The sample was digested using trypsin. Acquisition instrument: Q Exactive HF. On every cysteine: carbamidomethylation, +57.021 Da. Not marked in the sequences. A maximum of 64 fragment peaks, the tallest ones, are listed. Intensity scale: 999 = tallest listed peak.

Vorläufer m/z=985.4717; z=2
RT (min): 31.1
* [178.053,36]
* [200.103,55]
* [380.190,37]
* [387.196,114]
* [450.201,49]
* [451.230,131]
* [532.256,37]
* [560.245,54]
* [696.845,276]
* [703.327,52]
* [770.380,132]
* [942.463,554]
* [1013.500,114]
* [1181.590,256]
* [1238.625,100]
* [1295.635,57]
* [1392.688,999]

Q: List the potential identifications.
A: AQSGSFPGGPAAPAASTQPDR - 99%

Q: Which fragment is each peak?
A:
200.103  b2
380.190  int(PGGPA)
387.196  y3
451.230  int(PGGPAA)
560.245  b6-H2O
696.845  y15(2+)
703.327  y6
770.380  y16(2+)
942.463  y9
1013.500  y10
1181.590  y12
1238.625  y13
1295.635  y14
1392.688  y15

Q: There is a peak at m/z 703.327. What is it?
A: The peak at m/z 703.327 is the ion y6, which here means the last 6 residues (STQPDR), charge 1+.